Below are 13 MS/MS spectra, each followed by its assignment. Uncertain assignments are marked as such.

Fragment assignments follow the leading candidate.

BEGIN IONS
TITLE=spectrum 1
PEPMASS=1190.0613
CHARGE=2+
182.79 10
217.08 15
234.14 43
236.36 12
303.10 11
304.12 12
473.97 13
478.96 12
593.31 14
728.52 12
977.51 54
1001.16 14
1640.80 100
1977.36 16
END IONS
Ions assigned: [(593.31, "y_5+"), (977.51, "y_9+"), (1640.80, "y_15+"), (217.08, "b_2+ +SE"), (304.12, "b_3+ +S")]
Ranked matches:
1. SESISSFPSTQSYPSSINFNAK selected as M+1	weak

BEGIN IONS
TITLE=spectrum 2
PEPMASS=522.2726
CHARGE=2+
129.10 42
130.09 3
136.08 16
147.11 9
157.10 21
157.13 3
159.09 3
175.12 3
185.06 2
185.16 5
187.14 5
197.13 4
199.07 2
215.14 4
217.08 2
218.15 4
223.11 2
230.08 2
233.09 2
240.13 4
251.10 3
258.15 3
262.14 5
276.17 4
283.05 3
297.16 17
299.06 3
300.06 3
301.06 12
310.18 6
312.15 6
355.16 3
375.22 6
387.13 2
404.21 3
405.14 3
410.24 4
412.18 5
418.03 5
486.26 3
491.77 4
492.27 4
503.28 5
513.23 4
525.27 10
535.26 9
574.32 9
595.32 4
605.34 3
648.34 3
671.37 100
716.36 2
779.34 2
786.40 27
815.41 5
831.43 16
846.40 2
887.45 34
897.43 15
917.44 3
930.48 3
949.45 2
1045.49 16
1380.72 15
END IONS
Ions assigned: [(147.11, "y_1+ +K"), (262.14, "y_2+ +D"), (375.22, "y_3+ +I"), (503.28, "y_4+ +Q"), (574.32, "y_5+ +A"), (671.37, "y_6+ +P"), (786.40, "y_7+ +D"), (887.45, "y_8+ +T"), (157.10, "b_1+ +[Carbamyl]-L"), (258.15, "b_2+ +T"), (897.43, "b_8+"), (130.09, "y_1-NH3+"), (486.26, "y_4-NH3+"), (240.13, "b_2-H2O+"), (355.16, "b_3-H2O+"), (129.10, "a_1+"), (199.07, "TD-H2O internal"), (217.08, "TD internal"), (297.16, "PAQ internal"), (410.24, "PAQI internal"), (412.18, "DPAQ internal"), (525.27, "PAQID internal")]
Ranked matches:
1. [Carbamyl]-LTDPAQIDK	strong
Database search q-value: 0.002 | Stretches of unproven order: none

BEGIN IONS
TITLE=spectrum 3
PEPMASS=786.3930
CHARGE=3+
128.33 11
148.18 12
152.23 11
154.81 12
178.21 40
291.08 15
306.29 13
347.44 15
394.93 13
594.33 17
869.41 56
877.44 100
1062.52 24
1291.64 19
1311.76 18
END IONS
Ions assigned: [(877.44, "y_7+"), (1062.52, "y_9+ +GQ"), (1291.64, "y_11+ +TQ"), (869.41, "b_8+")]
Ranked matches:
1. QM[Oxidation]PPATLNPVTQGQPQQVDYK selected as M+1	weak

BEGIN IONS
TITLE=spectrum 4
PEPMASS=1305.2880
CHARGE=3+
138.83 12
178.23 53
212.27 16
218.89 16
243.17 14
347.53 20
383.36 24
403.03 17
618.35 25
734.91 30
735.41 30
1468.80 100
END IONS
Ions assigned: [(1468.80, "y_14+"), (734.91, "y_14++"), (618.35, "b_5+"), (243.17, "y_2-NH3+")]
Ranked matches:
1. EYVLLHENSKDDAQDDDNQDVPPLGANVTTTEQLK selected as M+2	weak

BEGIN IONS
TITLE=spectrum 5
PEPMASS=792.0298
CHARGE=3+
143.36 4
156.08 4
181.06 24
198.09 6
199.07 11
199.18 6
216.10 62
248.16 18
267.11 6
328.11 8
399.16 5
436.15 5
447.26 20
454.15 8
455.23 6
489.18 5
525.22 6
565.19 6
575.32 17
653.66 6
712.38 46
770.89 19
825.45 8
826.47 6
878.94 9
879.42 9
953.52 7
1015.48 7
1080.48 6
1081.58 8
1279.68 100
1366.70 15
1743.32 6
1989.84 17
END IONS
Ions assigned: [(248.16, "y_2+ +TK"), (447.26, "y_4+ +AQ"), (575.32, "y_5+ +Q"), (712.38, "y_6+ +H"), (825.45, "y_7+ +I"), (953.52, "y_8+ +Q"), (1081.58, "y_9+ +Q"), (1279.68, "y_11+ +PT"), (1366.70, "y_12+ +S"), (770.89, "y_14++ +SS"), (878.94, "y_16++ +SE"), (1015.48, "y_19++ +N[Deamidated]GT"), (216.10, "b_2+ +SQ"), (198.09, "b_2-H2O+"), (199.07, "b_2-NH3+"), (328.11, "b_3-NH3+"), (455.23, "PTQQ internal")]
Ranked matches:
1. SQEN[Deamidated]GTSESSSPTQQIHQAQTK	strong
Stretches of unproven order: S1-Q2, N4-T6, S7-E8, P12-T13, A19-Q20, T21-K22

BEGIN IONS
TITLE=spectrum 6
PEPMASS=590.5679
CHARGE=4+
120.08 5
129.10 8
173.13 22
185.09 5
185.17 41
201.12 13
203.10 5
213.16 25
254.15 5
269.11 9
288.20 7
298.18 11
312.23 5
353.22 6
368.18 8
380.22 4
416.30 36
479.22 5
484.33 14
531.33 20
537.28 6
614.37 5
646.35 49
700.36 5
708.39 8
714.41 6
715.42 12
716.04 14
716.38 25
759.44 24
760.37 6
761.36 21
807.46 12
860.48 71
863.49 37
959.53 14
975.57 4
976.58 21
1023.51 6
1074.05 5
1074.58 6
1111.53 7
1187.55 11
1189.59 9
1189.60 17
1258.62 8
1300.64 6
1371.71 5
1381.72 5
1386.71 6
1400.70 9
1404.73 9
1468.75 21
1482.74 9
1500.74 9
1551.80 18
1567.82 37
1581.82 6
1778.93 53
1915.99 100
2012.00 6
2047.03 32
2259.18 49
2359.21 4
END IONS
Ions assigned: [(416.30, "y_3+ +IRK"), (531.33, "y_4+ +D"), (646.35, "y_5+ +D"), (759.44, "y_6+ +L"), (380.22, "y_6++"), (860.48, "y_7+ +T"), (1074.58, "y_9+ +DV"), (1189.60, "y_10+ +D"), (1404.73, "y_12+ +SK"), (1551.80, "y_13+ +F"), (1778.93, "y_16+ +GGL"), (1915.99, "y_17+ +H"), (2047.03, "y_18+ +M"), (716.04, "y_19+++ +V"), (537.28, "y_19++++"), (2259.18, "y_20+ +L"), (213.16, "b_2+ +VL"), (312.23, "b_3+ +V"), (807.46, "b_8+"), (700.36, "b_13++"), (129.10, "y_1-H2O+"), (1386.71, "y_12-H2O+"), (1581.82, "b_15-H2O+"), (185.17, "a_2+"), (173.13, "VT-CO internal"), (201.12, "VT internal"), (269.11, "MH internal"), (368.18, "VMH internal"), (120.08, "imm. F"), (716.38, "y_19+++ isotope")]
Ranked matches:
1. VLVMHGGLFSKDDVTLDDIRK selected as M+1	very strong
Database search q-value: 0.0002 | Stretches of unproven order: G6-L8, S10-K11, I19-K21

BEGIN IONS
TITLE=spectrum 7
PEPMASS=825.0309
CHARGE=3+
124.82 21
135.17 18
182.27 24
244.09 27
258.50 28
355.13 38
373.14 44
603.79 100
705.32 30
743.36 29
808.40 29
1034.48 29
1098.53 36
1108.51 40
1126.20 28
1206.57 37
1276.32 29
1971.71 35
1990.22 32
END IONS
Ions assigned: [(808.40, "y_8+"), (1108.51, "y_11+ +GNE"), (244.09, "b_2+ +EN"), (373.14, "b_3+ +E"), (355.13, "b_3-H2O+")]
Ranked matches:
1. ENEMLTPASNNYGNENAGTNFGK selected as M+1	weak

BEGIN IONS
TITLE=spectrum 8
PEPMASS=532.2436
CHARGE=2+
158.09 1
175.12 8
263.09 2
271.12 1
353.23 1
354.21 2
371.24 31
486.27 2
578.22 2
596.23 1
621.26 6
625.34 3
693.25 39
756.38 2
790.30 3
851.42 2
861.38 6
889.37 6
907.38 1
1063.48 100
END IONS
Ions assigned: [(175.12, "y_1+ +R"), (371.24, "y_3+ +PV"), (486.27, "y_4+ +D"), (578.22, "b_4+"), (693.25, "b_5+ +D"), (790.30, "b_6+ +P"), (889.37, "b_7+ +V"), (158.09, "y_1-NH3+"), (353.23, "y_3-H2O+"), (354.21, "y_3-NH3+"), (625.34, "y_5-NH3+"), (756.38, "y_6-NH3+"), (263.09, "a_2+"), (861.38, "a_7+"), (1063.48, "parent+")]
Ranked matches:
1. C[Pyro-carbamidomethyl]FMRDPVR	moderate

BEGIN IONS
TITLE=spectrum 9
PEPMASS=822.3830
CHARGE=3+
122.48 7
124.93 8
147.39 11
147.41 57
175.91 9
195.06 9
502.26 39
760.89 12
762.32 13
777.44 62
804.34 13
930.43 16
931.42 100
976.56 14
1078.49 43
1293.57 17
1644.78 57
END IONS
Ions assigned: [(502.26, "y_4+"), (931.42, "y_8+"), (1078.49, "y_9+ +F"), (1293.57, "y_11+ +SQ"), (930.43, "b_9+")]
Ranked matches:
1. IRSN[Deamidated]GDQTGIQSQFGQDEPTER selected as M+1	weak

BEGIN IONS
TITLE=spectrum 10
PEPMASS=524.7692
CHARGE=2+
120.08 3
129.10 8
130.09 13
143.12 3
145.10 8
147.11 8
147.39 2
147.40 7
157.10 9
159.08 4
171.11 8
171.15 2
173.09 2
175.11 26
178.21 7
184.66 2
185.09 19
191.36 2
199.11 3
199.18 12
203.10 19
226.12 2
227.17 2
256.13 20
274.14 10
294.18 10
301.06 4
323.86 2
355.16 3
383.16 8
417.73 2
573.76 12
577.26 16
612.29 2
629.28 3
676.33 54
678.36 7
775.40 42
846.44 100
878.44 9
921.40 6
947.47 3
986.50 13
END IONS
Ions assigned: [(147.11, "y_1+ +K"), (294.18, "y_2+ +F"), (577.26, "y_5+ +N[Ammonia-loss]GE"), (676.33, "y_6+ +V"), (775.40, "y_7+ +V"), (846.44, "y_8+ +A"), (203.10, "b_2+ +TT"), (274.14, "b_3+ +A"), (129.10, "y_1-H2O+"), (130.09, "y_1-NH3+"), (185.09, "b_2-H2O+"), (256.13, "b_3-H2O+"), (175.11, "a_2+"), (143.12, "AV-CO internal"), (145.10, "TA-CO internal"), (171.11, "AV internal"), (173.09, "TA internal"), (383.16, "VN[Ammonia-loss]GE internal"), (120.08, "imm. F")]
Ranked matches:
1. TTAVVN[Ammonia-loss]GEFK	moderate

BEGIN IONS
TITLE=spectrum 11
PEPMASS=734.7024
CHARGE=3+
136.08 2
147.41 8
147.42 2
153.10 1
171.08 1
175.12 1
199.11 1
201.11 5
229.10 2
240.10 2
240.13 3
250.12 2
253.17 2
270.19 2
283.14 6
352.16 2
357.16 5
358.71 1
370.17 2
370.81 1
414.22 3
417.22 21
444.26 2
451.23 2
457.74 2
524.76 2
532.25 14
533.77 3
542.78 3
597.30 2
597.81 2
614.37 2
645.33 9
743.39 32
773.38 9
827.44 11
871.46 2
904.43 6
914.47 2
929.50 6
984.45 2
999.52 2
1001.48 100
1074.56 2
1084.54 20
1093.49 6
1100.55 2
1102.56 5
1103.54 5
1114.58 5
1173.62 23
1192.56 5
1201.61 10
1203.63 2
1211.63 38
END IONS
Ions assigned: [(175.12, "y_1+ +R"), (417.22, "y_3+ +NQ"), (532.25, "y_4+ +N[Deamidated]"), (645.33, "y_5+ +I"), (773.38, "y_6+ +Q"), (904.43, "y_7+ +M"), (1001.48, "y_8+ +P"), (1100.55, "y_9+ +V"), (270.19, "b_2+ +IR"), (827.44, "b_8+"), (414.22, "b_8++"), (914.47, "b_9+ +S"), (457.74, "b_9++"), (1102.56, "b_11+ +TS"), (1201.61, "b_12+ +V"), (984.45, "y_8-NH3+"), (253.17, "b_2-NH3+"), (1084.54, "b_11-H2O+"), (542.78, "b_11-H2O++"), (1074.56, "a_11+"), (1173.62, "a_12+"), (199.11, "PT internal"), (201.11, "PM-CO internal"), (229.10, "PM internal"), (357.16, "PMQ internal")]
Ranked matches:
1. IRPTSSGQSTSVPMQIN[Deamidated]NQR	very strong
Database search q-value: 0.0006 | Stretches of unproven order: I1-R2, P3-Q8, T10-S11, N18-Q19

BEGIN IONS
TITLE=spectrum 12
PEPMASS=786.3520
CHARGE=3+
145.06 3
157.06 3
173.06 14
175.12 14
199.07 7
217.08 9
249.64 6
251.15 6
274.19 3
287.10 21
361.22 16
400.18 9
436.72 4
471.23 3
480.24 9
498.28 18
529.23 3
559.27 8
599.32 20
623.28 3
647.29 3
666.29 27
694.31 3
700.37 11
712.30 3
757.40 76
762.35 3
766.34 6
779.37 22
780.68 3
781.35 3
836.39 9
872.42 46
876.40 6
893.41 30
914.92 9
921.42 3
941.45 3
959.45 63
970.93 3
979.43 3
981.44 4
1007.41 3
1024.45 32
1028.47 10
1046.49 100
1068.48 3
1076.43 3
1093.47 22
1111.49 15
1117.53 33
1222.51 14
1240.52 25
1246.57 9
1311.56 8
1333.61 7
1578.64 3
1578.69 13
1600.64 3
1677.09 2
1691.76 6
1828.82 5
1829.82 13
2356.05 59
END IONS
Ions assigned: [(175.12, "y_1+ +R"), (274.19, "y_2+ +V"), (361.22, "y_3+ +S"), (498.28, "y_4+ +H"), (249.64, "y_4++"), (599.32, "y_5+ +T"), (700.37, "y_6+ +T"), (757.40, "y_7+ +G"), (872.42, "y_8+ +D"), (436.72, "y_8++"), (959.45, "y_9+ +S"), (480.24, "y_9++"), (1046.49, "y_10+ +S"), (1117.53, "y_11+ +A"), (559.27, "y_11++"), (1246.57, "y_12+ +E"), (1333.61, "y_13+ +S"), (1578.69, "y_16+ +GGM"), (1691.76, "y_17+ +L"), (1828.82, "y_18+ +H"), (914.92, "y_18++"), (979.43, "y_19++ +E"), (173.06, "b_1+ +[Carbamyl]-E"), (287.10, "b_2+ +N"), (400.18, "b_3+ +L"), (529.23, "b_4+ +E"), (666.29, "b_5+ +H"), (779.37, "b_6+ +L"), (836.39, "b_7+ +G"), (893.41, "b_8+ +G"), (1024.45, "b_9+ +M"), (1111.49, "b_10+ +S"), (1240.52, "b_11+ +E"), (1311.56, "b_12+ +A"), (1600.64, "b_15+ +SSD"), (941.45, "y_9-H2O+"), (471.23, "y_9-H2O++"), (1028.47, "y_10-H2O+"), (970.93, "y_19-NH3++"), (762.35, "b_6-NH3+"), (876.40, "b_8-NH3+"), (1007.41, "b_9-NH3+"), (1093.47, "b_10-H2O+"), (1222.51, "b_11-H2O+"), (647.29, "b_12-H2O++"), (145.06, "a_1+"), (780.68, "parent-NH3+++"), (199.07, "SE-H2O internal"), (217.08, "SE internal"), (251.15, "HL internal")]
Ranked matches:
1. [Carbamyl]-ENLEHLGGMSEASSDGTTHSVR	strong
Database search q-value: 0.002 | Stretches of unproven order: none

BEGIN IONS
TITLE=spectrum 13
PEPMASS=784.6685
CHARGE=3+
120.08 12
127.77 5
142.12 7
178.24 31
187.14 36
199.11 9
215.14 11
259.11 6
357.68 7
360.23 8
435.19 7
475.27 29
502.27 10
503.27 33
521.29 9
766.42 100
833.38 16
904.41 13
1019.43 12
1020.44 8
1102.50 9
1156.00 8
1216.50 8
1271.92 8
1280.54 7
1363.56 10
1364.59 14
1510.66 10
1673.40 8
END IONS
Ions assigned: [(360.23, "y_3+ +RGK"), (475.27, "y_4+ +D"), (833.38, "y_7+ +QDD"), (904.41, "y_8+ +A"), (1019.43, "y_9+ +D"), (1280.54, "y_11+ +NM[Oxidation]"), (215.14, "b_2+ +IT"), (1510.66, "y_13-CH4SO+"), (187.14, "a_2+"), (120.08, "imm. F")]
Ranked matches:
1. ITDN[Deamidated]GQFFFNM[Oxidation]DAQDDDRGK selected as M+1	moderate
2. ITDNGQFFFN[Deamidated]M[Oxidation]DAQDDDRGK selected as M+1	very weak

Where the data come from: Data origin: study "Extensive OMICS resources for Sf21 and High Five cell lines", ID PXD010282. Organisms in this study: Spodoptera frugiperda and Trichoplusia ni. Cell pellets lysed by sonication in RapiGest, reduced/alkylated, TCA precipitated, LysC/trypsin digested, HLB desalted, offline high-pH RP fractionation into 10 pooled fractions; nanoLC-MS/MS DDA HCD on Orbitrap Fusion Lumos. Proteins were digested with trypsin. These are deconvoluted peaks, so an ion of higher charge, the precursor included, can appear at its 1+ m/z.